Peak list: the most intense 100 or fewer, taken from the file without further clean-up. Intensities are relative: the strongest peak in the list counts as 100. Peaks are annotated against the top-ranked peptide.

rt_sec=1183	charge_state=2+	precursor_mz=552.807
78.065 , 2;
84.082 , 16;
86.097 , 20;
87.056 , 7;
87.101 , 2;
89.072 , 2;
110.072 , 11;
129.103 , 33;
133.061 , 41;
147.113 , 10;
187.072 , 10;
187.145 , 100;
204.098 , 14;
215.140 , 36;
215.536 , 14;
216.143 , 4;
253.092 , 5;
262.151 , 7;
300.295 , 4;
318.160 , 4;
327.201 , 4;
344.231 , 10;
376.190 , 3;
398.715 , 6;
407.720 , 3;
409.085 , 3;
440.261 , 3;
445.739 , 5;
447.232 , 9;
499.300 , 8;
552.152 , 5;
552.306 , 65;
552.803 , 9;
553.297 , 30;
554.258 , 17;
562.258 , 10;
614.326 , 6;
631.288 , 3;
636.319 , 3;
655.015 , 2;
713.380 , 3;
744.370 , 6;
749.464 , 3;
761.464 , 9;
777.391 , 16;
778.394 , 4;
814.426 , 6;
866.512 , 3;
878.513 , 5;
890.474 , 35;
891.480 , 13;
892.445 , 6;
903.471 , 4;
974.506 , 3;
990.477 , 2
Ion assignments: y1 +K 147.11, y4 +SHK 499.30, y5 +D 614.33, y6 +Y 777.39, y7 +L 890.47, y7^2+ 445.74, b2 +TI 215.14, y1-18 129.10, a2 187.15, prec^2+ 552.80, immonium K-17 84.08, immonium L/I 86.10, immonium H 110.07, immonium L/I isotope 87.10, b2 isotope 216.14, y6 isotope 778.39, y7 isotope 891.48
Match: TILYDSHKK (prob. 98%)
Modifications: none
Calculated mass: 1103.5975 Da
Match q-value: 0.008
From protein: Aminomethyltransferase, mitochondrial, putative (PF3D7_1365500, Q8I6T0)
Order taken from the database: T1-I2, S6-K8

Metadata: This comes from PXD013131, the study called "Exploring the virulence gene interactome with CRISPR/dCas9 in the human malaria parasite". Sample from Plasmodium falciparum 3D7. Formaldehyde cross-linked ring-stage parasites, nuclear chromatin sonicated, anti-HA immunoprecipitation of dCas9-3HA, on-bead trypsin/LysC digestion, C18 StageTip desalting; nanoLC-MS/MS data-dependent label-free on Q Exactive HF-X. Sample conditions: strain: 3D7. Cleaved with trypsin. MS/MS on Q Exactive HF-X, fragmentation by HCD.